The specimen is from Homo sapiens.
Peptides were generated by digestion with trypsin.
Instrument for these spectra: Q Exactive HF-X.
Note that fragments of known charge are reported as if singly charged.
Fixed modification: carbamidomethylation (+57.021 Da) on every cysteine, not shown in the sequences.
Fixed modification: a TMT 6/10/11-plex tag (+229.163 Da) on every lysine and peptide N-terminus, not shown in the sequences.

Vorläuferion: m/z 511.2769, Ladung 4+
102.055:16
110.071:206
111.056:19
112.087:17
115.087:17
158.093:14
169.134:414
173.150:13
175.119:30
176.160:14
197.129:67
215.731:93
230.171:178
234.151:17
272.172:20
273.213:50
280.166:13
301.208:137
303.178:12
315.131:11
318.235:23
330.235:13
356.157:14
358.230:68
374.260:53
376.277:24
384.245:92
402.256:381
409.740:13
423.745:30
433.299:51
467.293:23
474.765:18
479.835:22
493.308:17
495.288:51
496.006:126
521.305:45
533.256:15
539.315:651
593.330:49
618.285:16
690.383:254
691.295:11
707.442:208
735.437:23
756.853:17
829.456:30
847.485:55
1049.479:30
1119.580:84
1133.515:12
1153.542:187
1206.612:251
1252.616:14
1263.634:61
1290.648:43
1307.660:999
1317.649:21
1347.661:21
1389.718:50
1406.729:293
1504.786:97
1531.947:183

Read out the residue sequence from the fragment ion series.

Precursor (4+) at m/z 511.2769: neutral mass 2041.078 Da.

y-ion ladder, read starting at the C-terminus, from H2O plus a proton (19.018):
y1 376.277: +357.259 = K(+229.16)
y2 433.299: +57.022 = G
y3 593.330: +160.031 = C(+57.02)
y4 690.383: +97.053 = P
y 1119.580: +429.197 = residues not identified by this step
y 1206.612: +87.032 = S
y 1307.660: +101.048 = T
y 1406.729: +99.069 = V
Subtracting the last y ion from MH+: 635.36 = residues not identified by this step

The b ladder begins at 1.007 (a proton) and is read from the N-terminus:
b1 301.208: +300.201 = A with the terminal +229.16
b2 402.256: +101.048 = T
b3 539.315: +137.059 = H
b5 735.437: +196.122 = possibly P + V (order not shown)

Between the cleavages of b 539.315 and y 1406.729, by the precursor mass: 97.05 = P

Partial sequence: ATHPVTS[429.197 Da]PCGK.

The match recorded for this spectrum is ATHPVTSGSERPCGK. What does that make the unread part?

Gap 429.197 -> GSER (429.197)
Peptide mass: 2041.078 Da (calculated).

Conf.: almost certain, 99%
Fragment matches: 376.28 is y1 +K, 433.30 is y2 +G, 593.33 is y3 +C, 690.38 is y4 +P, 423.75 is y5++ +R, 1119.58 is y8 +GSE, 1206.61 is y9 +S, 1307.66 is y10 +T, 1406.73 is y11 +V, 301.21 is b1 +A, 402.26 is b2 +T, 539.32 is b3 +H, 735.44 is b5 +PV, 829.46 is y5-NH3, 384.25 is b2-H2O, 521.31 is b3-H2O, 409.74 is b6-H2O++, 273.21 is a1, 374.26 is a2, 707.44 is a5, 169.13 is internal-PV-CO, 197.13 is internal-PV, 102.06 is imm E, 110.07 is imm H, 112.09 is imm R-NH3, 230.17 is tag ion